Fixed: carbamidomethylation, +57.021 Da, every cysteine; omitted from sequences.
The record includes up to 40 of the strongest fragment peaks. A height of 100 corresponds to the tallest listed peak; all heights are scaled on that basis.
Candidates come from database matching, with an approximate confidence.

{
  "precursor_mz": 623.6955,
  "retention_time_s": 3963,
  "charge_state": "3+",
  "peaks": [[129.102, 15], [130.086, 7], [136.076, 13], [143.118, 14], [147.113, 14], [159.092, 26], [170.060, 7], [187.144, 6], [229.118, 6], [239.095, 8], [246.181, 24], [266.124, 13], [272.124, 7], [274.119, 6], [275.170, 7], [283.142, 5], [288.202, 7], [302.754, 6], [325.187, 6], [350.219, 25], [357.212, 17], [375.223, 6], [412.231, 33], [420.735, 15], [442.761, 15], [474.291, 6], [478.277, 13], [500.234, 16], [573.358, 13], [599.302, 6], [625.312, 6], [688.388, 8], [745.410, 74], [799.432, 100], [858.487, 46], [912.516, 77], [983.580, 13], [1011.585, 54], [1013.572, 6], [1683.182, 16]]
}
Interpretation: LTLRAEDLVLGDVVEVK
ID confidence: confident, 99%
Chemical formula: C83H145N21O27 | Matched intensity: 63% | Backbone bonds with an ion: 10 of 16 | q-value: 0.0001 | Order not fixed by the main ion series: L1-D7
Fragment annotation: y1-H2O (129.102), y1-NH3 (130.086), y1 (147.113), a2 (187.144), internal DL (229.118), y2 (246.181), internal GDV (272.124), y3-H2O (357.212), y3 (375.223), y4 (474.291), y5 (573.358), y6 (688.388), y7 (745.410), b7 (799.432), y8 (858.487), b8 (912.516), b9 (1011.585)

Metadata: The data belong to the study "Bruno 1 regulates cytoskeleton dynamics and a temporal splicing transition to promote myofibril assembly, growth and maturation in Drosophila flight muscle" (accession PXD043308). The sample was sourced from Drosophila melanogaster. Experimental condition: material: flight muscle. Peptides were generated by digestion with trypsin. Fragmentation was carried out by HCD, with Q Exactive HF as the instrument.